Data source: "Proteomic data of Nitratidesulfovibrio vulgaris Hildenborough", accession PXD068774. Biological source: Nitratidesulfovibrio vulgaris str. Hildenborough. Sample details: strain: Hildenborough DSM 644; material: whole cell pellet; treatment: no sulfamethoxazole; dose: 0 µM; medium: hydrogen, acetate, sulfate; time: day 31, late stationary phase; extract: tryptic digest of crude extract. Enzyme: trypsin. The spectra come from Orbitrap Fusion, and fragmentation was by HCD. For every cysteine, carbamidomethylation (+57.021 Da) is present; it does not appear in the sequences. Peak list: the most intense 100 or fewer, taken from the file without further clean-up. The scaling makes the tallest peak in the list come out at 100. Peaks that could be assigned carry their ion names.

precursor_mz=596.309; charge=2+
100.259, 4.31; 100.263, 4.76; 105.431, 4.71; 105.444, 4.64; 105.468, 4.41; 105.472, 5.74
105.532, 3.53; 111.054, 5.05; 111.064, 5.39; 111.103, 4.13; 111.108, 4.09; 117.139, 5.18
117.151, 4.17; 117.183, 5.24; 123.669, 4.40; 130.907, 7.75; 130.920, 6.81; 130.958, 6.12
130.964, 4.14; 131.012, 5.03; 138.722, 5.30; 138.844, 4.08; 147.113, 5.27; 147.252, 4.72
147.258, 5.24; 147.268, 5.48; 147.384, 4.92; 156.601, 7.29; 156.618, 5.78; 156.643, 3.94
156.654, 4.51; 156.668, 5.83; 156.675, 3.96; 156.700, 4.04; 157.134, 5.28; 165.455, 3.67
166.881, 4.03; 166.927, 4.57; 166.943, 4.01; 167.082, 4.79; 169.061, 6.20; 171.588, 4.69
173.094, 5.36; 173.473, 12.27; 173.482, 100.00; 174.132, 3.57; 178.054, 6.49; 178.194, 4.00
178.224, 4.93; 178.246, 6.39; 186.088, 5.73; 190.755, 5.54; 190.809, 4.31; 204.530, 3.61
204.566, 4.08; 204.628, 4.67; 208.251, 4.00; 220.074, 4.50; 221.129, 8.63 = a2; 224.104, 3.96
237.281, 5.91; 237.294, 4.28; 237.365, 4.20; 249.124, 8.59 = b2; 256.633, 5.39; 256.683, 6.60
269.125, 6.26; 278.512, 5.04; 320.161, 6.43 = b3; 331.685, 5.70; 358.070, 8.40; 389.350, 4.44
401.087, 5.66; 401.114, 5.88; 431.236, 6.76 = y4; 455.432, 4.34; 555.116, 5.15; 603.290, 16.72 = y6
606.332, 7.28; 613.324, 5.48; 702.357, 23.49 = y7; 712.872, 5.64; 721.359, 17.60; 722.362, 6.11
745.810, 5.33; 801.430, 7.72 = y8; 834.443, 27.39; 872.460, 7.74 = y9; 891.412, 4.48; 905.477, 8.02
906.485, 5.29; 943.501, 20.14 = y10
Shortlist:
1. TFAAVVGDGQAR 0.99
Modified residues: none
Molecular formula: C51H82N16O17
Backbone bonds with an ion: 6 of 11
Protein's organism: Nitratidesulfovibrio vulgaris
Precursor neutral mass: 1190.603 Da
Stretches of unproven order: T1-F2, G7-D8, G9-R12